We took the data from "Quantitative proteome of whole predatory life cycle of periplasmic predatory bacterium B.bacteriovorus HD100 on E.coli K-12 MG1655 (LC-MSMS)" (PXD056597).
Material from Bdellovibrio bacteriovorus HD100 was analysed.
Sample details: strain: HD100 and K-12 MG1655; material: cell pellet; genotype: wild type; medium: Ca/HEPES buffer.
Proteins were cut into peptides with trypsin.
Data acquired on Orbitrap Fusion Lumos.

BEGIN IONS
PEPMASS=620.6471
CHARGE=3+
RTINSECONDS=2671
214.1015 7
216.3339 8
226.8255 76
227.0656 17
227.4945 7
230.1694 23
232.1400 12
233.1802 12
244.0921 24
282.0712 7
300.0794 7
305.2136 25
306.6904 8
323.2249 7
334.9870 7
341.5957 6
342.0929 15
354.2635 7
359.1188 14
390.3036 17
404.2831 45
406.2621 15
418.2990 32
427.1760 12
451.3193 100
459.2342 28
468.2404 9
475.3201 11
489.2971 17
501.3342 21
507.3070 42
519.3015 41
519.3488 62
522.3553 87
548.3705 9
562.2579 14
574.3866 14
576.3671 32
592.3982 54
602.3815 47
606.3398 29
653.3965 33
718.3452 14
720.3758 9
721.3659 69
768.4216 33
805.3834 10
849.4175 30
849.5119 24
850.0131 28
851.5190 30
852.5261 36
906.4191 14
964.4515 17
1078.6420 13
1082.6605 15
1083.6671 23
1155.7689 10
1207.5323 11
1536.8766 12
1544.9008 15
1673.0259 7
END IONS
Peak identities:
  451.3193 y1 +K[TMTpro]
  522.3553 y2 +A
  653.3965 y3 +M
  768.4216 y4 +D
  404.2831 b1 +[TMTpro]-V
  519.3015 b2 +D
  606.3398 b3 +S
  721.3659 b4 +D
  849.4175 b5 +Q
  964.4515 b6 +D
  1207.5323 b8 +QD
  359.1188 internal DQD
  305.2136 intact tag
ID: [TMTpro]-VDSDQDQDMAK[TMTpro]
Estimated confidence: very strong, 99%
Error: -1.8 ppm; Matched intensity: 36%; Protein match: GTPase Der (engA, Q6MLR3)